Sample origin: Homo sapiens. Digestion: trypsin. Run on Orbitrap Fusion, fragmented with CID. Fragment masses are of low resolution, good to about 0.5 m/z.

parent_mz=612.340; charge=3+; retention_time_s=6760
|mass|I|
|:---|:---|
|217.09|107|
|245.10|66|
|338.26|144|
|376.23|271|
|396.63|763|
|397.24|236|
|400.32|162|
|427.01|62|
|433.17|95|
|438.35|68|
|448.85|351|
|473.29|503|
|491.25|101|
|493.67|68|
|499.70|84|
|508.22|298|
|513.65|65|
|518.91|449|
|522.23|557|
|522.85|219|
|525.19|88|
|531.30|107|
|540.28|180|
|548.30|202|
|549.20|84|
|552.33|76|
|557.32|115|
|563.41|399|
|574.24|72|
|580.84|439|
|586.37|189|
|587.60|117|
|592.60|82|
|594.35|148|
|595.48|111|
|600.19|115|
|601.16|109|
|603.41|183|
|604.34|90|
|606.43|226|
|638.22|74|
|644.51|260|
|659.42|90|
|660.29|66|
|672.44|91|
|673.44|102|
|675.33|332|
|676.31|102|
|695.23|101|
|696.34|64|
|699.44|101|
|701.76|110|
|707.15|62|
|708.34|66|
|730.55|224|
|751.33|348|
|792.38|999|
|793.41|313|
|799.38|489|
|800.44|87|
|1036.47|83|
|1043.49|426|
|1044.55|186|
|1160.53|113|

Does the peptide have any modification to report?
Yes: a TMT 6/10/11-plex tag on the N-terminus and a TMT 6/10/11-plex tag on K12.

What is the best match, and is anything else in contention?
[TMT6plex]-EVVNQPFPFGDK[TMT6plex] (0.99)

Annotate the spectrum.
376.23 (y1), 396.63 (y5++), 400.32 (b5++), 448.85 (b6++), 491.25 (y2), 518.91 (y7++), 522.23 (b7++), 548.30 (y3), 549.20 (y3 isotope), 557.32 (b3), 606.43 (precursor-H2O+++), 644.51 (b9++), 695.23 (y4), 730.55 (b11++), 792.38 (y5), 793.41 (y5 isotope), 799.38 (b5), 800.44 (b5 isotope), 1036.47 (y7), 1043.49 (b7), 1044.55 (b7 isotope)

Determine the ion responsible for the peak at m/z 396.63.
The ion at m/z 396.63 is y5++, corresponding to the last 5 residues (PFGDK), charge 2+.

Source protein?
Inositol 1,4,5-trisphosphate-gated calcium channel ITPR2 (ITPR2, Q14571), residues 844 to 855.

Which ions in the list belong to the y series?
y1, y2, y3, y4, y5 and y7.